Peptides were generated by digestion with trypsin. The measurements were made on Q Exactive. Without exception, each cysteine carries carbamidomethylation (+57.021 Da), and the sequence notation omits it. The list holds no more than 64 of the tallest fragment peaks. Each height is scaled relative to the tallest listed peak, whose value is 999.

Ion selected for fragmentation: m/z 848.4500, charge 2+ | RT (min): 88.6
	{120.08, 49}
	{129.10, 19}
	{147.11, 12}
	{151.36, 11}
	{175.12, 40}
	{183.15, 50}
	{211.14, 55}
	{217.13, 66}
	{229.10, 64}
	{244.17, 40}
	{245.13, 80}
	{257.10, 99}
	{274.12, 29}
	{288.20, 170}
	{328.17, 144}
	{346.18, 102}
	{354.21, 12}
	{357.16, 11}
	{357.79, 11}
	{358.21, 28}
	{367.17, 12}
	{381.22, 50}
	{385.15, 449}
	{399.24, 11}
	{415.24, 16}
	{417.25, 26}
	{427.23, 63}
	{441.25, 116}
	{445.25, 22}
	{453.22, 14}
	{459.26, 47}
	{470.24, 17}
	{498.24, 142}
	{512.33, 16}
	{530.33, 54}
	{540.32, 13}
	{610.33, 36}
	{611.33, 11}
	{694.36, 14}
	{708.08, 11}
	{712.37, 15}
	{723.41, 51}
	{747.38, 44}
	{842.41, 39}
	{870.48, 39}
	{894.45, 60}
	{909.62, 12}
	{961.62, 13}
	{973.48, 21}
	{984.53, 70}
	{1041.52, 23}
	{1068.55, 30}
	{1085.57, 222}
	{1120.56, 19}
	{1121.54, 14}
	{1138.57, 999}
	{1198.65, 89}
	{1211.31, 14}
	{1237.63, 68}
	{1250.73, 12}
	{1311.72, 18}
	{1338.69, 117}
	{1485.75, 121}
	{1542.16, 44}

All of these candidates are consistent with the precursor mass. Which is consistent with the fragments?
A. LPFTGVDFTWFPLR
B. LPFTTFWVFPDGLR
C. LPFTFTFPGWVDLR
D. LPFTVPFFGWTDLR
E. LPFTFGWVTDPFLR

D, peptide LPFTVPFFGWTDLR. b and y ions matched: 8 for A, 8 for B, 8 for C, 12 for D and 8 for E.

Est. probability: 99%
Fragment matches:
175.12 → y1+
288.20 → y2+
747.38 → y6+
894.45 → y7+
1041.52 → y8+
1138.57 → y9+
1237.63 → y10+
1338.69 → y11+
1485.75 → y12+
211.14 → b2+
358.21 → b3+
459.26 → b4+
1120.56 → y9-H2O+
1121.54 → y9-NH3+
441.25 → b4-H2O+
540.32 → b5-H2O+
183.15 → a2+
217.13 → int PF-CO
245.13 → int PF
328.17 → int PFT-H2O
346.18 → int PFT
445.25 → int PFTV
120.08 → immonium F